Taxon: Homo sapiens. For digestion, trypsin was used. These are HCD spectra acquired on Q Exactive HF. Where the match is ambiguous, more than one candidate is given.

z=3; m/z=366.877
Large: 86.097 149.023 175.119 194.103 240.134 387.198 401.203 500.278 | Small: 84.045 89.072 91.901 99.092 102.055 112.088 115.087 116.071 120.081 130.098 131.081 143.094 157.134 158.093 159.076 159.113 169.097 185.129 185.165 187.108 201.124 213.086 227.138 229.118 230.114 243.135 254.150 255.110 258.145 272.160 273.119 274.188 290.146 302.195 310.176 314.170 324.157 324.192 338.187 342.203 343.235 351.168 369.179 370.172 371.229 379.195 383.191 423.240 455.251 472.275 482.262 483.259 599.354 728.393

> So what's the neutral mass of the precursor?
1097.609 Da, obtained as 3 × (m/z − 1.00728).

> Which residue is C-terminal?
Arginine [R].

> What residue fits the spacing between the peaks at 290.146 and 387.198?
The spacing comes out at 97.052. That corresponds to proline (P), residue mass 97.053.

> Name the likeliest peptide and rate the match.
1. VSALEVLPDR	99%

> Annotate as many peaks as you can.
{"84.045": "imm(E-H2O)", "86.097": "imm(L/I)", "102.055": "imm(E)", "112.088": "imm(R-NH3)", "131.081": "SA-CO internal", "157.134": "AL-CO internal", "158.093": "y1-NH3", "159.076": "SA internal", "159.113": "a2", "169.097": "b2-H2O", "175.119": "y1", "185.129": "AL internal", "187.108": "b2", "194.103": "y3++", "201.124": "EV-CO internal", "213.086": "PD internal", "229.118": "EV internal", "240.134": "b3-H2O", "243.135": "LE internal", "254.150": "SAL-H2O internal", "258.145": "b3", "272.160": "SAL internal", "273.119": "y2-NH3", "290.146": "y2", "314.170": "ALE internal", "324.192": "LEV-H2O internal", "342.203": "LEV internal", "343.235": "a4", "370.172": "y3-NH3", "371.229": "b4", "387.198": "y3", "401.203": "SALE internal", "482.262": "b5-H2O", "483.259": "y4-NH3", "599.354": "y5", "728.393": "y6"}

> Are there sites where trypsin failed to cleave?
Missed cleavages: none.

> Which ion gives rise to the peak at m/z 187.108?
It is b2 at m/z 187.108: the first 2 residues (VS), charge 1+.